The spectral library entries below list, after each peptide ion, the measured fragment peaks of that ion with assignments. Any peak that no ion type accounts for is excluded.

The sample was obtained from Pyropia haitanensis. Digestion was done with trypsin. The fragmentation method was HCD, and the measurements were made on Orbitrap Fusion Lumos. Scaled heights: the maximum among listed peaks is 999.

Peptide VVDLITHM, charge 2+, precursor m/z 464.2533
```text
- [110.071, 203] = imm H
- [171.149, 999] = a2
- [199.143, 178] = b2
- [287.118, 725] = y2
- [314.172, 188] = b3
- [388.162, 432] = y3
- [729.361, 641] = y6
```
Probability correct: 0.95